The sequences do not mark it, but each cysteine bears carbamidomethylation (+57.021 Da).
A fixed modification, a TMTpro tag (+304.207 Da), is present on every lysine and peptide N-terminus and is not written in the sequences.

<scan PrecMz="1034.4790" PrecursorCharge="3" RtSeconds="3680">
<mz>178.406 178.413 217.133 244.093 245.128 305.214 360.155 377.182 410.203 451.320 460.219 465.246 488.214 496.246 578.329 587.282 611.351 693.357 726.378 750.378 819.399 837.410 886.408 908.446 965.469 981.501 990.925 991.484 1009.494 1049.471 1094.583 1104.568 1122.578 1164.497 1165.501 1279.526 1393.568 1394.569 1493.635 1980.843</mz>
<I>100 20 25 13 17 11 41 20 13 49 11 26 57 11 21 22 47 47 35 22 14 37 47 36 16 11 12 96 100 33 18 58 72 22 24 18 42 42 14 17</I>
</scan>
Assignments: y1 +K = 451.320, y2 +C = 611.351, y3 +D = 726.378, y4 +C = 886.408, y5 +Y = 1049.471, y6 +D = 1164.497, y7 +D = 1279.526, y8 +N = 1393.568, b1 +C = 465.246, b2 +L = 578.329, b3 +D = 693.357, b4 +G = 750.378, b5 +S = 837.410, b6 +A = 908.446, b7 +T = 1009.494, b8 +I = 1122.578, b5-H2O = 819.399, b7-H2O = 991.484, b8-H2O = 1104.568, a7 = 981.501, a8 = 1094.583, internal PF-CO = 217.133, internal DQ = 244.093, internal PF = 245.128, internal PFD = 360.155, internal PFDQ = 488.214, internal PFDQV = 587.282, intact tag = 305.214, y6 13C = 1165.501, y8 13C = 1394.569
Likeliest peptide: CLDGSATIPFDQVNDDYCDCK (99%)
Elemental formula: C118[13C]14H203N29[15N]4O46S3; Cleavages seen: 16 of 20; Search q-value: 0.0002; Protein match: Glucosidase 2 subunit beta (PRKCSH, P14314); Precursor neutral mass: 3100.415 Da; Order taken from the database: P9-V13

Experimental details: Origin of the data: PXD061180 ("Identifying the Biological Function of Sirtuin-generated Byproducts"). This one is from Homo sapiens. Conditions of this sample: strain: HCT116; material: cell lysate; extract: soluble fraction after 48-58 °C heat gradient; multiplexed treatments: water control, O-acetyl-ADP-ribose, ADP-ribose, nicotinamide, NAD, AMP (1 mM each). The protease here was trypsin. The instrument was Orbitrap Fusion Lumos, and the fragmentation method was HCD.